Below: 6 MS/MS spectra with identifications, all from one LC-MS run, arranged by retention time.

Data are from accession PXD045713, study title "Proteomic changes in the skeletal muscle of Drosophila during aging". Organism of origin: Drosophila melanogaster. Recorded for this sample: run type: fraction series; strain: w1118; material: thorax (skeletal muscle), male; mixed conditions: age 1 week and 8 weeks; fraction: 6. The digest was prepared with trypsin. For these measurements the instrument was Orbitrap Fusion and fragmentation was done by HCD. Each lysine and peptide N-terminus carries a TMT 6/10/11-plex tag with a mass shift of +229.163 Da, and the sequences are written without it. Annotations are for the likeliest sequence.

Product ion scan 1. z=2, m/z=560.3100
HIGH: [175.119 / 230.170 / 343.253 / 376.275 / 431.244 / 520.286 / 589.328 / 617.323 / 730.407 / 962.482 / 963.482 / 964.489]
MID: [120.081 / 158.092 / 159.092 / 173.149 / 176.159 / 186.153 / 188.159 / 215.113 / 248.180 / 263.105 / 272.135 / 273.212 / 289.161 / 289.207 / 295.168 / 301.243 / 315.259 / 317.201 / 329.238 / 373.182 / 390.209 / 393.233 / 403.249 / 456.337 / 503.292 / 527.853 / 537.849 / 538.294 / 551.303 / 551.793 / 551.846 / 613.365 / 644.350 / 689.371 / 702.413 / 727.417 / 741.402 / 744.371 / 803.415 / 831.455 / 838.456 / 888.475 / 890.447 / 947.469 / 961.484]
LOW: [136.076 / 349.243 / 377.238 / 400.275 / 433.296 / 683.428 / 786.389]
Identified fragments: y1+ +R at 175.119, y2+ +N at 289.161, y3+ +T at 390.209, b1+ +I at 343.253, b2+ +G at 400.275, b5+ +GWS at 730.407, b6+ +T at 831.455, y1-NH3+ at 158.092, y2-NH3+ at 272.135, y3-NH3+ at 373.182, a1+ at 315.259, a5+ at 702.413, p-H2O++ at 551.303, p-NH3++ at 551.793, immonium W at 159.092, intact tag at 230.170
Best candidate: IGGWSTNR (95%)
Calculated monoisotopic mass: 1118.6035 Da
Cleavages seen: 5 of 7
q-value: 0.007
Observed mass: 1118.605 Da

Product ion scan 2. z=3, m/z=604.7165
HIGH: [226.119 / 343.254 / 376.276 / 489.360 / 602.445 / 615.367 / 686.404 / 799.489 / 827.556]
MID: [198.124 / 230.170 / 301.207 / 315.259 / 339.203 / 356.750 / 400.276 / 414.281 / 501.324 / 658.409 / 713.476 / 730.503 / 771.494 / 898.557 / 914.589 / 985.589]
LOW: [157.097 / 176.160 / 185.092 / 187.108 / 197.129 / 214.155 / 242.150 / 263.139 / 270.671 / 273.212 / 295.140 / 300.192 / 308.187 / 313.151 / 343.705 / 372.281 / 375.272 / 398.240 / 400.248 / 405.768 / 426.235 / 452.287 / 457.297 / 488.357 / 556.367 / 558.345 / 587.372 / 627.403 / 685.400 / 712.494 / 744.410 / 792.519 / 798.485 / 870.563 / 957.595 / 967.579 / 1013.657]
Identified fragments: y1+ +K at 376.276, y2+ +I at 489.360, y3+ +L at 602.445, y4+ +Q at 730.503, y5+ +P at 827.556, y5++ at 414.281, y6+ +S at 914.589, y7+ +V at 1013.657, b1+ +A at 301.207, b2+ +V at 400.276, b3+ +T at 501.324, b4+ +G at 558.345, b5+ +G at 615.367, b6+ +A at 686.404, b7+ +I at 799.489, b8+ +V at 898.557, b9+ +S at 985.589, y4-H2O+ at 712.494, y4-NH3+ at 713.476, y5-NH3++ at 405.768, b9-H2O+ at 967.579, a1+ at 273.212, a2+ at 372.281, a5+ at 587.372, a6+ at 658.409, a7+ at 771.494, a8+ at 870.563, a9+ at 957.595, SP-CO internal at 157.097, SP internal at 185.092, VS internal at 187.108, PQ-CO internal at 198.124, QL-CO internal at 214.155, PQ internal at 226.119, QL internal at 242.150, SPQ-H2O internal at 295.140, IVS internal at 300.192, SPQ internal at 313.151, PQL internal at 339.203, SPQL internal at 426.235, PQLI internal at 452.287, intact tag at 230.170
Best candidate: AVTGGAIVSPQLIK (99%)
Calculated monoisotopic mass: 1811.1286 Da
Cleavages seen: 13 of 13
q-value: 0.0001
Observed mass: 1811.128 Da

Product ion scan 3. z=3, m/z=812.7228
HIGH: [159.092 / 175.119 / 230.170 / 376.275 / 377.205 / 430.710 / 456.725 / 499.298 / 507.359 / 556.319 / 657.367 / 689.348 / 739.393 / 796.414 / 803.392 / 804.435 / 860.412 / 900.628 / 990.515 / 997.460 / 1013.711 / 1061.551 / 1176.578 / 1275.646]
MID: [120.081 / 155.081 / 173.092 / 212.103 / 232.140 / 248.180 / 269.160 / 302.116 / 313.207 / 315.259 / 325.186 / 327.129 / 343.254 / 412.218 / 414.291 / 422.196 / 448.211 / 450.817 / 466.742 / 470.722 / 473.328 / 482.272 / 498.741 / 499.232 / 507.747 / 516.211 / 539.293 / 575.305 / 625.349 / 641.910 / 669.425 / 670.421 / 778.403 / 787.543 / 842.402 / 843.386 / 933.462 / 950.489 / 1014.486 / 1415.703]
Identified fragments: y1+ +R at 175.119, y2+ +G at 232.140, y5+ +PGL at 499.298, y6+ +G at 556.319, y7+ +T at 657.367, y8+ +F at 804.435, y9+ +W at 990.515, y10+ +A at 1061.551, y11+ +D at 1176.578, y12+ +V at 1275.646, b1+ +M(ox) at 377.205, b3+ +PT at 575.305, b4+ +N at 689.348, b5+ +N at 803.392, b6+ +G at 860.412, b8+ +PG at 1014.486, y5-NH3+ at 482.272, y6-NH3+ at 539.293, y14-CH4SO+ at 1415.703, b4-CH4SO+ at 625.349, b5-CH4SO+ at 739.393, b6-CH4SO+ at 796.414, b6-H2O+ at 842.402, b6-NH3+ at 843.386, b8-CH4SO+ at 950.489, b8-NH3+ at 997.460, GP internal at 155.081, GPG internal at 212.103, PGM(ox) internal at 302.116, GPGL internal at 325.186, PGM(ox)VD internal at 516.211, immonium F at 120.081, immonium W at 159.092, intact tag at 230.170
Best candidate: M(ox)PTNNGPGM(ox)VDAWFTGPGLGR (99%)
Calculated monoisotopic mass: 2435.1565 Da
Cleavages seen: 16 of 20
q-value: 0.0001
Observed mass: 2435.147 Da

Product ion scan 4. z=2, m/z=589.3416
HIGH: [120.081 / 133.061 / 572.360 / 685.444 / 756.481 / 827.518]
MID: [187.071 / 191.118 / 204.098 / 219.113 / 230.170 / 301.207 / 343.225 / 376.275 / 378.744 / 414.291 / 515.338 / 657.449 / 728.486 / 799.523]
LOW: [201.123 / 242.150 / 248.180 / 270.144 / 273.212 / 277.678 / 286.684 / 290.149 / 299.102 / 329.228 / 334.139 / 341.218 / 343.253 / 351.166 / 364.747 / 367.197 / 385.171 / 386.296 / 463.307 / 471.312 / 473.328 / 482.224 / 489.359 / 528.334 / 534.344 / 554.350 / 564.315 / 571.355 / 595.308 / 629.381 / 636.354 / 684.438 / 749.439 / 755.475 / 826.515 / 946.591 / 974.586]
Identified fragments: y1+ +N at 133.061, y2+ +A at 204.098, y3+ +F at 351.166, b1+ +A at 301.207, b2+ +I at 414.291, b3+ +T at 515.338, b4+ +G at 572.360, b5+ +L at 685.444, b6+ +A at 756.481, b7+ +A at 827.518, b8+ +F at 974.586, y2-NH3+ at 187.071, y3-NH3+ at 334.139, b4-H2O+ at 554.350, a1+ at 273.212, a2+ at 386.296, a5+ at 657.449, a6+ at 728.486, a7+ at 799.523, a8+ at 946.591, AF-CO internal at 191.118, AF internal at 219.113, GLA internal at 242.150, AAF internal at 290.149, immonium F at 120.081, intact tag at 230.170
Best candidate: AITGLAAFAN (99%)
Calculated monoisotopic mass: 1176.6706 Da
Cleavages seen: 9 of 9
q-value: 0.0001
Observed mass: 1176.669 Da

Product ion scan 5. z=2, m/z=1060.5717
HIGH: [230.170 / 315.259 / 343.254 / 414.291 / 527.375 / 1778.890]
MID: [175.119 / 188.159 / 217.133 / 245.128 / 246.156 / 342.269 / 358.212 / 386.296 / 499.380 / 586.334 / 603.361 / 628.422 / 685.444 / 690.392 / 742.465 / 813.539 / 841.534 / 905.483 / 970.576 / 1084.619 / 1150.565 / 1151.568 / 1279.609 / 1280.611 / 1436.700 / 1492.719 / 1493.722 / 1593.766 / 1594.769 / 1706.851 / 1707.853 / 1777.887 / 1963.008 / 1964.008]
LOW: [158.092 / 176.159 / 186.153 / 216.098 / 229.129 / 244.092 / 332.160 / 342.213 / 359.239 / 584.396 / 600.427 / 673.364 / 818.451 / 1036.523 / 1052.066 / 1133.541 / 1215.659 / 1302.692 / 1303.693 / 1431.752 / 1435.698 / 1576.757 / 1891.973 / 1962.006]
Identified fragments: y1+ +R at 175.119, y2+ +A at 246.156, y3+ +I at 359.239, y5+ +PF at 603.361, y6+ +S at 690.392, y7+ +Q at 818.451, y8+ +S at 905.483, y9+ +M at 1036.523, y10+ +N at 1150.565, y11+ +E at 1279.609, y13+ +GV at 1435.698, y14+ +G at 1492.719, y15+ +T at 1593.766, y16+ +L at 1706.851, y17+ +A at 1777.887, b1+ +I at 343.254, b2+ +A at 414.291, b3+ +L at 527.375, b4+ +T at 628.422, b5+ +G at 685.444, b6+ +G at 742.465, b7+ +V at 841.534, b8+ +E at 970.576, b9+ +N at 1084.619, b10+ +M at 1215.659, b11+ +S at 1302.692, y1-NH3+ at 158.092, y2-NH3+ at 229.129, y3-NH3+ at 342.213, y5-NH3+ at 586.334, y6-NH3+ at 673.364, y10-NH3+ at 1133.541, a1+ at 315.259, a2+ at 386.296, a3+ at 499.380, a4+ at 600.427, a7+ at 813.539, p-NH3++ at 1052.066, SQ internal at 216.098, PF-CO internal at 217.133, EN internal at 244.092, PF internal at 245.128, SPF internal at 332.160, PFI internal at 358.212, intact tag at 230.170, y10+ M+1 at 1151.568, y11+ M+1 at 1280.611, b11+ M+1 at 1303.693, y13+ M+1 at 1436.700, y14+ M+1 at 1493.722, y15+ M+1 at 1594.769, y16+ M+1 at 1707.853
Best candidate: IALTGGVENMSQSPFIAR (99%)
Calculated monoisotopic mass: 2119.1299 Da
Cleavages seen: 16 of 17
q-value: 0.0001
Observed mass: 2119.129 Da

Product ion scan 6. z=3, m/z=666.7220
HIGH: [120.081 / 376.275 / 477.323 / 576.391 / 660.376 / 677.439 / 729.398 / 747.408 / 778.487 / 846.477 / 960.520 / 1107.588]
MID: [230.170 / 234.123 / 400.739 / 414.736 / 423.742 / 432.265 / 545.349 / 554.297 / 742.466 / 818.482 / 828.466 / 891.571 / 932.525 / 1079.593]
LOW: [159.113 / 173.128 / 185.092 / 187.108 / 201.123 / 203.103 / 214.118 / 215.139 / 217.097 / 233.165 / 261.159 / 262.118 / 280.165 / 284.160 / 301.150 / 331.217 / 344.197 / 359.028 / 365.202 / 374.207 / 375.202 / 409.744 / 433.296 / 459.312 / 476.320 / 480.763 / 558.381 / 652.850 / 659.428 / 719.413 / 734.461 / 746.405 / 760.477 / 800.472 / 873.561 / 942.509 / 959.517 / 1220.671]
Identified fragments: y1+ +K at 376.275, y2+ +T at 477.323, y3+ +V at 576.391, y4+ +T at 677.439, y5+ +T at 778.487, y6+ +L at 891.571, b1+ +T at 331.217, b2+ +T at 432.265, b3+ +L at 545.349, b4+ +D at 660.376, b5+ +S at 747.408, b6+ +V at 846.477, b7+ +N at 960.520, b8+ +F at 1107.588, b9+ +L at 1220.671, y2-H2O+ at 459.312, y3-H2O+ at 558.381, y4-H2O+ at 659.428, y5-H2O+ at 760.477, y6-H2O+ at 873.561, b5-H2O+ at 729.398, b6-H2O+ at 828.466, b7-H2O+ at 942.509, a5+ at 719.413, a6+ at 818.482, a7+ at 932.525, a8+ at 1079.593, SV-CO internal at 159.113, TV-CO internal at 173.128, TT-H2O internal at 185.092, SV internal at 187.108, TV internal at 201.123, TT internal at 203.103, VN internal at 214.118, TL internal at 215.139, FL-CO internal at 233.165, NF-CO internal at 234.123, FL internal at 261.159, NF internal at 262.118, SVN internal at 301.150, NFL internal at 375.202, immonium F at 120.081, intact tag at 230.170
Best candidate: TTLDSVNFLTTVTK (99%)
Calculated monoisotopic mass: 1997.1451 Da
Cleavages seen: 13 of 13
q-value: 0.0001
Observed mass: 1997.144 Da